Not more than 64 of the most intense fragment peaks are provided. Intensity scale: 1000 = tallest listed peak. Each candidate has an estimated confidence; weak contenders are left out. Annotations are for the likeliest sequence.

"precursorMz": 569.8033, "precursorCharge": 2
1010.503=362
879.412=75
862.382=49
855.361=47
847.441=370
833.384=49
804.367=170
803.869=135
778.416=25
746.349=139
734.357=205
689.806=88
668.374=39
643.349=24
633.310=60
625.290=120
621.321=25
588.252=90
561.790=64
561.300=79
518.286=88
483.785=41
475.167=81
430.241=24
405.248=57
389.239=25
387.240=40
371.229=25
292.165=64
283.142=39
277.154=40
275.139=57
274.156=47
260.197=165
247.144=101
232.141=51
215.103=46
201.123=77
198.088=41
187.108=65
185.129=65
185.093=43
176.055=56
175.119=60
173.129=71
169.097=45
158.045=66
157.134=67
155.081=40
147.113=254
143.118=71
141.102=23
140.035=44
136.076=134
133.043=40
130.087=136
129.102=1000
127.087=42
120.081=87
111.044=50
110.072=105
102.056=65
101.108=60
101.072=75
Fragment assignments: 101.11 a1+, 102.06 immonium E, 129.10 y1-H2O+, 130.09 y1-NH3+, 136.08 immonium Y, 147.11 y1+, 274.16 b2-H2O+, 275.14 b2-NH3+, 292.17 b2+, 387.24 b3-H2O+, 405.25 b3+, 518.29 y4+, 621.32 b5+, 633.31 y5+, 734.36 y6+, 847.44 y7+, 1010.50 y8+
Interpretation: KYLTDLEEK (leaning, 70%) or KLYTDLEEK (doubtful, 5%) or other (doubtful, 25%)
Two adjacent residues could be the other way round.
Neutral mass: 1137.592 Da

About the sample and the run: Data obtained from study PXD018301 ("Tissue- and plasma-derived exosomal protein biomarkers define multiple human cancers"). The study's record names Homo sapiens and Mus musculus. Sample conditions: strain: AsPC-1 (pancreatic cancer cell line); material: exosomes from cell culture supernatant; extract: sequential ultracentrifugation, tryptic digest. The proteins were cleaved with trypsin. MS/MS fragmentation: HCD.